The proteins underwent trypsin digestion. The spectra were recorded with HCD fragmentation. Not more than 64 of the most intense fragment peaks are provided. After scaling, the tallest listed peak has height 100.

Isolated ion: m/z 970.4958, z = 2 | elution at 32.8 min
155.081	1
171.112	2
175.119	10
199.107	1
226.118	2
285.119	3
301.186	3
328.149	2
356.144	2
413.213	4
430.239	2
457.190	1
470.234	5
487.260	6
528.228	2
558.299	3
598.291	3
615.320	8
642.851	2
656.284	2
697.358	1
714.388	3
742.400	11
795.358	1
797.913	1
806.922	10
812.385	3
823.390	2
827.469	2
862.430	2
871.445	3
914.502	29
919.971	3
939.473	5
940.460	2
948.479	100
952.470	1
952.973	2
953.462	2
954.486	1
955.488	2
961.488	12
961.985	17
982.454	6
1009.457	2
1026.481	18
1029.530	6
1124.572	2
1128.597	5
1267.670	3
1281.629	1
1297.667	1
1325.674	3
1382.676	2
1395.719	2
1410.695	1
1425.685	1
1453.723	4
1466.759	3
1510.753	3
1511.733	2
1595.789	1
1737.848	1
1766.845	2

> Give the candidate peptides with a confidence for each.
1. TPEEAQRVDSLVGAGPASR	99%

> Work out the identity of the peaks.
mz,ion
155.081,internal GP
171.112,a2
175.119,y1
199.107,b2
226.118,internal AGP
328.149,b3
356.144,internal PEE
413.213,y4-NH3
430.239,y4
457.190,b4
470.234,y5-NH3
487.260,y5
528.228,b5
558.299,y6
598.291,y7-NH3
615.320,y7
642.851,y13^2
656.284,b6
697.358,y8-NH3
714.388,y8
742.400,y15^2
795.358,b7-NH3
797.913,y16-H2O^2
806.922,y16^2
812.385,b7
827.469,y9
862.430,y17-H2O^2
871.445,y17^2
914.502,y10
919.971,y18^2
961.488,p-H2O^2
961.985,p-NH3^2
1009.457,b9-NH3
1026.481,b9
1029.530,y11
1128.597,y12
1267.670,y13-NH3
1297.667,a12
1325.674,b12
1382.676,b13
1395.719,y14-NH3
1453.723,b14
1466.759,y15-NH3
1510.753,b15

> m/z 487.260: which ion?
m/z 487.260 is due to y5, that is, the last 5 residues (GPASR), charge 1+.

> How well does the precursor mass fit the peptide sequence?
Calculated m/z 970.4952 implies an error of +0.6 ppm.

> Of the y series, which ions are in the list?
y1, y4, y5, y6, y7, y8, y9, y10, y11, y12, y13, y15, y16, y17 and y18.

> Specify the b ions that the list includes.
b2, b3, b4, b5, b6, b7, b9, b12, b13, b14 and b15.